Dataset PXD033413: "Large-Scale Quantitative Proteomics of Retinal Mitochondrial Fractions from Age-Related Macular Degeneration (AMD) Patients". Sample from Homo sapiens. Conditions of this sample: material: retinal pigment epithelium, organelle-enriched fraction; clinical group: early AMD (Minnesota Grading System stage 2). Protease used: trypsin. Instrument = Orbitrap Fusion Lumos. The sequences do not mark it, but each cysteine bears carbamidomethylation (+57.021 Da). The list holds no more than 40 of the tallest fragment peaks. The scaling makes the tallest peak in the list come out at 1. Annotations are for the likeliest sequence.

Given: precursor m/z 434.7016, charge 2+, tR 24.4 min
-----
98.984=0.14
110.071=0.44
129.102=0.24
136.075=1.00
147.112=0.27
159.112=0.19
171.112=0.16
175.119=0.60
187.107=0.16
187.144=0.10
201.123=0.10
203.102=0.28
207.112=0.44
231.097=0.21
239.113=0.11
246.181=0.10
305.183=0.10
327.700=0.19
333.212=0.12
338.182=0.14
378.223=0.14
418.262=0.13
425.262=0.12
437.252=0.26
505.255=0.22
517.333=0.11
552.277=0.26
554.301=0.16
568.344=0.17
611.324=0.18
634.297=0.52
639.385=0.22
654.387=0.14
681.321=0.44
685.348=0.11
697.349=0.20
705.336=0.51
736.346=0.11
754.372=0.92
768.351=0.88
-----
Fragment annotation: 175.12 [y1 +R], 505.26 [y4 +CGL], 634.30 [y5 +E], 705.34 [y6 +A], 207.11 [a2], 136.08 [immonium Y]
Best hit: YAECGLR, probability 99%
Chemical formula: C36H57N11O12S; Monoisotopic mass: 867.3909 Da; Intensity explained: 30%; Bond coverage: 4 of 6; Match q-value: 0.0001; Order not fixed by the main ion series: C4-L6